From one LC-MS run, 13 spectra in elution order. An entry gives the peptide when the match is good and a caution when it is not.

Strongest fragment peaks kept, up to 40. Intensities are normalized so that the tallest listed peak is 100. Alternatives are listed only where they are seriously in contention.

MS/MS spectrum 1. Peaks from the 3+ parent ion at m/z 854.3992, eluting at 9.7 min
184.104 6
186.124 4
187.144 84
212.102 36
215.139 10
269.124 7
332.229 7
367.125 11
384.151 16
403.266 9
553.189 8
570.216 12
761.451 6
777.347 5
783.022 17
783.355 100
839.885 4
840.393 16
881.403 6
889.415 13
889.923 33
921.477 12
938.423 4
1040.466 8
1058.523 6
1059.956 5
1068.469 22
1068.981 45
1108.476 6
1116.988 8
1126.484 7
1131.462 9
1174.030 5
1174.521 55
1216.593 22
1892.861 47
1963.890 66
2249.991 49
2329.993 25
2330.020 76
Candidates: {"TIPNGDADVD(-h2o)GNGHGTHC(cam)SGTIAGKK": "favoured, 80%"}
Marked peaks: 187.144 is a2, 2330.020 is y24-NH3, 1963.890 is y20, 2249.991 is y23, 1892.861 is y19, 212.102 is int. PN, 1216.593 is y12, 1068.469 is y22 2+, 783.022 is y24 3+, 384.151 is int. PNGD, 889.415 is y18 2+, 570.216 is int. PNGDAD, 921.477 is y9, 215.139 is b2, 403.266 is y4, 1116.988 is y23-NH3 2+, 269.124 is int. PNG, 332.229 is y3, 1058.523 is y10, 761.451 is y8, 1059.956 is y22-NH3 2+, 1174.030 is y24 2+, 839.885 is y17 2+, 186.124 is int. GK, 938.423 is y19-NH3 2+

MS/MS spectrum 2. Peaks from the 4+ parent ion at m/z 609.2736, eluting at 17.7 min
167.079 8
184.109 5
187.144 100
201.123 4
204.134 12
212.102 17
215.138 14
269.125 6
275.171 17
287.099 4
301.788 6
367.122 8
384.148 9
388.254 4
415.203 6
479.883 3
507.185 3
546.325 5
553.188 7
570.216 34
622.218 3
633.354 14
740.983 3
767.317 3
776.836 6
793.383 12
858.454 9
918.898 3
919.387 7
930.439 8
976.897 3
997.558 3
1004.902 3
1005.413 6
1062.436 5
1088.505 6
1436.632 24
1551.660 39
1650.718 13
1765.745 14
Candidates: {"TIPNGDADVDGN(-nh3)GHGTHC(cam)SGTIAGK": "uncertain, 55%", "TIPN(-nh3)GDADVDGNGHGTHC(cam)SGTIAGK": "outside chance, 10%"}
Marked peaks (best match): 187.144 is a2, 1551.660 is y16, 570.216 is int. PNGDAD, 1436.632 is y15, 212.102 is int. PN, 275.171 is y3, 1765.745 is y18, 215.138 is b2, 633.354 is y7, 1650.718 is y17, 204.134 is y2, 793.383 is y8, 384.148 is int. PNGD, 930.439 is y9, 1088.505 is y11, 269.125 is int. PNG, 546.325 is y6, 184.109 is int. PN-CO, 287.099 is int. NGD, 388.254 is y4, 767.317 is b8-NH3, 918.898 is y19 2+

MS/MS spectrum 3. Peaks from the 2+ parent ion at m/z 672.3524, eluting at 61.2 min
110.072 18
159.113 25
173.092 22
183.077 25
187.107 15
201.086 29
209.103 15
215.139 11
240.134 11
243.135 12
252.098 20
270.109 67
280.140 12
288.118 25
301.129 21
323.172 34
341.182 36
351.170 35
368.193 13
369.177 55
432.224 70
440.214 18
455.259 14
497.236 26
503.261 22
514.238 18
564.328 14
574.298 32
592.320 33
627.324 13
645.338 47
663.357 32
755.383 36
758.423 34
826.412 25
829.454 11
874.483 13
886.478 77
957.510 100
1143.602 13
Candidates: {"EASVAGAIAAAHYI": "secure, 99%"}
Marked peaks: 957.510 is y10, 886.478 is y9, 432.224 is y3, 270.109 is b3-H2O, 369.177 is b4-H2O, 645.338 is y6, 758.423 is y7, 574.298 is y5, 663.357 is p-H2O 2+, 201.086 is b2, 497.236 is b6-H2O, 288.118 is b3, 159.113 is int. SV-CO, 183.077 is b2-H2O, 173.092 is a2, 503.261 is y4, 301.129 is int. HY, 110.072 is immonium H, 440.214 is b5-H2O, 187.107 is int. SV, 209.103 is int. AH, 1143.602 is y12, 280.140 is int. AAH, 829.454 is y8

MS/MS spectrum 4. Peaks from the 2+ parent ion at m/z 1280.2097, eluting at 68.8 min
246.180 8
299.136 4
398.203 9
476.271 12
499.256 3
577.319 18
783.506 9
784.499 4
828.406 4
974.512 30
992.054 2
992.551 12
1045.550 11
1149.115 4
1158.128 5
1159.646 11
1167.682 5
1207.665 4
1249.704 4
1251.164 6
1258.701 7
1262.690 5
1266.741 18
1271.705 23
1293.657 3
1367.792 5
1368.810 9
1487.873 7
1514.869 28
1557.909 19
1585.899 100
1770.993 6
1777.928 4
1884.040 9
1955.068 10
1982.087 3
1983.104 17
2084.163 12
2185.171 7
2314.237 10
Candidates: {"IETGVLK(me3)PGMVVTFAPSNVTTEVK": "outside chance, 35%"}
Marked peaks: 1585.899 is b15, 974.512 is y9, 1514.869 is b14, 1271.705 is p-NH3 2+, 1557.909 is a15, 1266.741 is b12, 577.319 is y5, 1983.104 is b19, 476.271 is y4, 2084.163 is b20, 1045.550 is y10, 2314.237 is b22, 783.506 is b7, 398.203 is int. PSNV, 1884.040 is b18, 246.180 is y2, 2185.171 is b21, 1367.792 is b13, 1167.682 is b11, 299.136 is int. PSN, 1249.704 is b12-NH3, 1149.115 is b22-NH3 2+, 1293.657 is y12, 992.054 is b19 2+

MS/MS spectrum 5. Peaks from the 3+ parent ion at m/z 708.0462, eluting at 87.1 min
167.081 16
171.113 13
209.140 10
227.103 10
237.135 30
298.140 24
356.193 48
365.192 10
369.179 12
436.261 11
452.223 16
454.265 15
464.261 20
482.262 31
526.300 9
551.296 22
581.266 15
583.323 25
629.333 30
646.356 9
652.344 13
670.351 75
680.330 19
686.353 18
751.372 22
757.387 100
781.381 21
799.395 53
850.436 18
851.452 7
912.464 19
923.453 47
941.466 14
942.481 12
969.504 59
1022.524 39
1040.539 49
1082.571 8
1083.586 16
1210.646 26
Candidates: {"APEALFQPSVLGLESGGIHVT": "secure, 99%"}
Marked peaks: 757.387 is b7, 670.351 is y7, 969.504 is y10, 799.395 is y8, 1040.539 is b10, 356.193 is y3, 923.453 is b9-H2O, 1022.524 is b10-H2O, 482.262 is b5, 629.333 is b6, 237.135 is int. HV, 1210.646 is b12, 583.323 is y6, 298.140 is b3, 781.381 is y8-H2O, 912.464 is y9, 686.353 is int. PEALFQ, 454.265 is a5, 941.466 is b9, 652.344 is y7-H2O, 171.113 is int. LG, 369.179 is b4, 209.140 is int. HV-CO, 365.192 is int. GGIH, 227.103 is int. PE, 526.300 is y5, 1082.571 is y11

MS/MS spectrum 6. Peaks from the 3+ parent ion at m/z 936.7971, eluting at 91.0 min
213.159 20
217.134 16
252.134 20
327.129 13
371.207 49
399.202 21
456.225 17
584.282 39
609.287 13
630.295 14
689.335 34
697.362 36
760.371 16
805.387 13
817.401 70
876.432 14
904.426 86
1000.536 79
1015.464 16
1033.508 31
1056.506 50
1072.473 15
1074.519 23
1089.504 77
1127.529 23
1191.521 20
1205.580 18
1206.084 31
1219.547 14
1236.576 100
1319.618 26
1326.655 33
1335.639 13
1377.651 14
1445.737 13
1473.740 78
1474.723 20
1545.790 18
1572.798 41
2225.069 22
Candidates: {"(+26)-AGPFGQLFRPDNFVFGQSGAGNNWAK": "probable, 90%"}
Marked peaks: 1236.576 is y12, 904.426 is y9, 1000.536 is b9, 1473.740 is b13, 1089.504 is y11, 817.401 is y8, 1056.506 is y19 2+, 371.207 is a4, 1572.798 is b14, 584.282 is b6, 697.362 is b7, 689.335 is y6, 1326.655 is b12, 1206.084 is y22 2+ 13C, 2225.069 is y20, 399.202 is b4, 252.134 is b3, 1205.580 is y22 2+, 456.225 is b5, 1015.464 is y10-NH3, 760.371 is y7, 1072.473 is y11-NH3, 1219.547 is y12-NH3, 327.129 is int. PDN, 1445.737 is a13, 1335.639 is y13

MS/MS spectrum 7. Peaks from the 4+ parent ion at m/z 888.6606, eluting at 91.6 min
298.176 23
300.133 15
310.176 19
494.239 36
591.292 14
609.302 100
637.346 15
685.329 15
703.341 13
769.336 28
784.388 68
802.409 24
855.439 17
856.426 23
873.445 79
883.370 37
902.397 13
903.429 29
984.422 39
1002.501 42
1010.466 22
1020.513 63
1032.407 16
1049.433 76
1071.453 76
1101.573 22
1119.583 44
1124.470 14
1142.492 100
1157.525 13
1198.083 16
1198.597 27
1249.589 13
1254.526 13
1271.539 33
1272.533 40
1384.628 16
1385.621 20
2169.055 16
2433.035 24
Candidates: {"VGYNPATVAFVPISGFNGDNM(ox)LEASTNC(cam)PW(ox)YK": "outside chance, 35%"}
Marked peaks: 1142.492 is y9, 609.302 is y4, 873.445 is b9, 1071.453 is y8, 1020.513 is b10, 1119.583 is b11, 1002.501 is b10-H2O, 1272.533 is y10 13C, 984.422 is y7, 883.370 is y6, 494.239 is y3-H2O, 1271.539 is y10, 769.336 is y5, 2433.035 is y21, 802.409 is b8, 856.426 is b9-NH3, 298.176 is int. PIS, 1101.573 is b11-H2O, 1385.621 is y11 13C, 310.176 is y2, 855.439 is b9-H2O, 1384.628 is y11, 300.133 is int. PW(ox), 685.329 is b7-H2O, 591.292 is y4-H2O, 703.341 is b7

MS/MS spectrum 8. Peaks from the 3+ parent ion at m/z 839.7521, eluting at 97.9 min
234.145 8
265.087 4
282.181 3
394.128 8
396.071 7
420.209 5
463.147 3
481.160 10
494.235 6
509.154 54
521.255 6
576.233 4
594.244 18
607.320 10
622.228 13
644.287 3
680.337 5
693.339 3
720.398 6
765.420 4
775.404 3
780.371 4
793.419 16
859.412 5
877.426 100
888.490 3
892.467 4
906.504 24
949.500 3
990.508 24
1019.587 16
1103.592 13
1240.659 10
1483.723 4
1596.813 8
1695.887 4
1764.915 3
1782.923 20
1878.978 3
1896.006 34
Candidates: {"IC(triox)EDILSVLDQHLIPSATTGESK": "probable, 85%"}
Marked peaks: 877.426 is y9, 509.154 is b4, 1896.006 is y18, 990.508 is y10, 1782.923 is y17, 1103.592 is y11, 1240.659 is y12, 481.160 is a4, 394.128 is b3, 1596.813 is y15, 234.145 is y2, 396.071 is int. C(triox)ED, 521.255 is y5, 494.235 is int. LDQH, 859.412 is y9-H2O, 420.209 is y4, 780.371 is y8, 1483.723 is y14, 1695.887 is y16, 265.087 is b2, 693.339 is y7, 1764.915 is y17-H2O, 1878.978 is y18-NH3

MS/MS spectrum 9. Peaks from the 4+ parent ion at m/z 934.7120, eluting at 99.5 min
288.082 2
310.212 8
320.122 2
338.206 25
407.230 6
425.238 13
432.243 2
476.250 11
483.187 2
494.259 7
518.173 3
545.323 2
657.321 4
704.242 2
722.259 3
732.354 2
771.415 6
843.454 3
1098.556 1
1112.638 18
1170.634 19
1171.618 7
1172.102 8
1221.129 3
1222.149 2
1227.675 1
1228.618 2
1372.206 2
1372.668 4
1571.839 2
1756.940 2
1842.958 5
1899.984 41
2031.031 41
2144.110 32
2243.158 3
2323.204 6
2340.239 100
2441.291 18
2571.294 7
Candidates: {"(pyro)-ELLSSYGFDGDETPVIMGSALC(cam)ALDGKRPEIGVEK": "uncertain, 40%"}
Marked peaks: 2340.239 is y22, 2031.031 is y19, 1899.984 is y18, 2144.110 is y20, 338.206 is b3, 1170.634 is y22 2+, 1112.638 is y10, 2441.291 is y23, 425.238 is b4, 310.212 is a3, 494.259 is b5-H2O, 407.230 is b4-H2O, 771.415 is y7, 2323.204 is y22-NH3, 1842.958 is y17, 657.321 is b6-H2O, 1221.129 is y23 2+, 2243.158 is y21, 483.187 is int. YGFD, 288.082 is int. DGD, 732.354 is b7, 320.122 is int. GFD, 545.323 is y5, 1571.839 is y14, 432.243 is y4, 1227.675 is y11

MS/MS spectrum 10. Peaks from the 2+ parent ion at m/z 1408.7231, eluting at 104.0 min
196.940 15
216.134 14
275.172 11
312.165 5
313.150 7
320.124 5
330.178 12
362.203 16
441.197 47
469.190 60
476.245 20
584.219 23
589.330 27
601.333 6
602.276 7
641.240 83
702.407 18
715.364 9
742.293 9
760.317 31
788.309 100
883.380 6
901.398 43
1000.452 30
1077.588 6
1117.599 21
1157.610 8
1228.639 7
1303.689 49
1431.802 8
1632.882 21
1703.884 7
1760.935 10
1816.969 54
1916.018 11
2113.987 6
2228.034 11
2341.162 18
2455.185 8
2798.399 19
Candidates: {"(pyro)-EEDIDGFLVGGASLKPEFVEIINSKQ": "favoured, 75%"}
Marked peaks: 788.309 is b7, 641.240 is b6, 469.190 is b4, 1816.969 is y17, 1303.689 is y11, 441.197 is a4, 901.398 is b8, 760.317 is a7, 1000.452 is b9, 589.330 is y5, 584.219 is b5, 476.245 is y4, 702.407 is y6, 2341.162 is b22, 362.203 is y3, 216.134 is int. SK, 330.178 is int. NSK, 275.172 is y2, 1916.018 is y18, 715.364 is int. PEFVEI, 1431.802 is y12, 602.276 is int. PEFVE, 883.380 is b8-H2O, 1077.588 is y9, 312.165 is int. NSK-H2O, 320.124 is int. DGF

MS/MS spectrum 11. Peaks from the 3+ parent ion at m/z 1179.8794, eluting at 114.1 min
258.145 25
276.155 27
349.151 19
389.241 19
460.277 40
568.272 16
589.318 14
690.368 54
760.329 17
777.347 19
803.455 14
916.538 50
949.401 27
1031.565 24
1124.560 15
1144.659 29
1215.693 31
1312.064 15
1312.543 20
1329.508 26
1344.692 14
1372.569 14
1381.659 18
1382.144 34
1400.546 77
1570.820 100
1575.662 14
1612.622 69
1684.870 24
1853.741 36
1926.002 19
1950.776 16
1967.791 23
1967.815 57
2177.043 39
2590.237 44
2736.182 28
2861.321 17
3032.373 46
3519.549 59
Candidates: unidentified

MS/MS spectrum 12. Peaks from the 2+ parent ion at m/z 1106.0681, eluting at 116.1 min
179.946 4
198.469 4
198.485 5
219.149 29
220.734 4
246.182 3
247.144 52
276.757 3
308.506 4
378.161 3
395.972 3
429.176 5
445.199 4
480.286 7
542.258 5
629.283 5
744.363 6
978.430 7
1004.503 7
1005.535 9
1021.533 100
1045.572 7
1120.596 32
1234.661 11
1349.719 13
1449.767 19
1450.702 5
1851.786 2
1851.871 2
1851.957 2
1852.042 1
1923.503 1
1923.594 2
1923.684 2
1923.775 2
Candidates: {"VFITDDATDLVPEW(ox)LSFVK": "outside chance, 35%"}
Marked peaks: 1021.533 is y8, 247.144 is b2, 1120.596 is y9, 219.149 is a2, 1449.767 is y12, 1004.503 is y8-NH3, 480.286 is y4, 978.430 is b9, 744.363 is b7-H2O, 429.176 is int. PEW(ox), 542.258 is int. PEW(ox)L, 246.182 is y2, 1851.871 is y16

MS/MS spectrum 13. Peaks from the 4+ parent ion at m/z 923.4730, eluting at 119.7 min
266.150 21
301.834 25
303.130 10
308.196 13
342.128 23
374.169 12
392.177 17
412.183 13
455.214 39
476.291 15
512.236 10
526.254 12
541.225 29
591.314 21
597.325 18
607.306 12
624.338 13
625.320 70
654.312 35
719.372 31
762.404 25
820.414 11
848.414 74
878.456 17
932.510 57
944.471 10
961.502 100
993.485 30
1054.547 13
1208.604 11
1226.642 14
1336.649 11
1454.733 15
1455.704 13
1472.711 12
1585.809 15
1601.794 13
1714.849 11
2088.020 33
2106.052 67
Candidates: {"VAPDQ(deam)LPPLPANEELPPAPIDSSIDKWFFISGASA": "uncertain, 55%"}
Marked peaks: 625.320 is b6, 2106.052 is y20, 932.510 is b9, 455.214 is int. PDQ(deam)L, 654.312 is int. PANEEL, 2088.020 is y20-H2O, 541.225 is int. PANEE, 342.128 is int. PDQ(deam), 266.150 is int. PPA, 591.314 is int. PPAPID, 597.325 is a6, 392.177 is y5, 1585.809 is b15, 412.183 is int. PANE, 1455.704 is b14-NH3, 308.196 is int. LPP, 607.306 is b6-H2O, 374.169 is y5-H2O, 1472.711 is b14, 303.130 is int. SGAS, 512.236 is b5

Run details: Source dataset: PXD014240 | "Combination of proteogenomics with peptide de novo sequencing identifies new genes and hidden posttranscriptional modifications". Taxonomy: Sordaria macrospora. Recorded for this sample: strain: R19027 (wild type); genotype: wild type; genome: PRJNA391581; material: mycelium; time: 7 days; medium: BMM liquid medium; method: trypsin digestion, pH 8. Digestion enzyme: trypsin.